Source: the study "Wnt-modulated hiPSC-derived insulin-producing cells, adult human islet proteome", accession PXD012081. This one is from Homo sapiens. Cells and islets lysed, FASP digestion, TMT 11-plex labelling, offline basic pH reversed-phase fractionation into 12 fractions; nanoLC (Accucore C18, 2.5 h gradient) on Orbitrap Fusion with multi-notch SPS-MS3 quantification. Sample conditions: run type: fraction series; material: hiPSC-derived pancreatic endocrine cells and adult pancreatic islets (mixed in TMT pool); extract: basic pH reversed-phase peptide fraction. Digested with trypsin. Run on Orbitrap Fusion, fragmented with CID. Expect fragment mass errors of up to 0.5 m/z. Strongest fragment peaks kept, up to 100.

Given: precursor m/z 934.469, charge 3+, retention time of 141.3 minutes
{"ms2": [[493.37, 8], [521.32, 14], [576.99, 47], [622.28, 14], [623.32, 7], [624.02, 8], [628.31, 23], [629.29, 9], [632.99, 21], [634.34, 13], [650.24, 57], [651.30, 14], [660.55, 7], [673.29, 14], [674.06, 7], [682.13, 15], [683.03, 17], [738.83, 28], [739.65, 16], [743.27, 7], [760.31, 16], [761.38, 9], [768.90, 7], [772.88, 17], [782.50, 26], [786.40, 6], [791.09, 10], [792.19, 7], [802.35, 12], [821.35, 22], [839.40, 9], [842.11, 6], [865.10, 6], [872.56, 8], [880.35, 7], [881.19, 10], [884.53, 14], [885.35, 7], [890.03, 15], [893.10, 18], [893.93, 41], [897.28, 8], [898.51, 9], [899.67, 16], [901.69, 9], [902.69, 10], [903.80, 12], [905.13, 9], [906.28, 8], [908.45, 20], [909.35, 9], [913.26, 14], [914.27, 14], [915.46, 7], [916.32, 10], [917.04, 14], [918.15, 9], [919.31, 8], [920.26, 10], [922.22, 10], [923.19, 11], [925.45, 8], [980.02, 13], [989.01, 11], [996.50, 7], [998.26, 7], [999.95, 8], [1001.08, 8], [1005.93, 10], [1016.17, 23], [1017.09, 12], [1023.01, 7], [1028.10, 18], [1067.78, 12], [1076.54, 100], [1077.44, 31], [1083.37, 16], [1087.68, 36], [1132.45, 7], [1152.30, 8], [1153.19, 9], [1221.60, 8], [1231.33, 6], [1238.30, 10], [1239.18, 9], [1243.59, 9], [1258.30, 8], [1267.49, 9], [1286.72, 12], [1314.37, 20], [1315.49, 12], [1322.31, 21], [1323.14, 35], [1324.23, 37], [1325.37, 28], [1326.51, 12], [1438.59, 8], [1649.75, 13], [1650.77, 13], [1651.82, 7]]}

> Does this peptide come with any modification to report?
Yes, the peptide carries a TMT 6/10/11-plex tag on the N-terminus and a TMT 6/10/11-plex tag on K19.

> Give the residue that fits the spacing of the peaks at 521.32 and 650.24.
Spacing 128.92 -> glutamate (E), residue mass 129.04.

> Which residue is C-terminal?
R = arginine.

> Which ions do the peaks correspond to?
[(760.31, "y4"), (576.99, "y7^2 +YTQ"), (1267.49, "y8 +D"), (893.93, "y12^2"), (1028.10, "y15^2 +PGD"), (1076.54, "y16^2 +P"), (521.32, "b3 +[TMT6plex]-SGF"), (650.24, "b4 +E"), (1016.17, "b8"), (1258.30, "b10 +IE"), (1649.75, "b13 +FED"), (1314.37, "b19^2"), (743.27, "y4-NH3"), (998.26, "b8-H2O"), (634.34, "y8^2 or y13^3"), (651.30, "b4 13C"), (761.38, "y4 13C"), (1017.09, "b8 13C"), (1650.77, "b13 13C")]

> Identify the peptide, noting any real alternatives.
{"[TMT6plex]-SGFEPPGDIEFEDYTQPMK[TMT6plex]R": 0.99}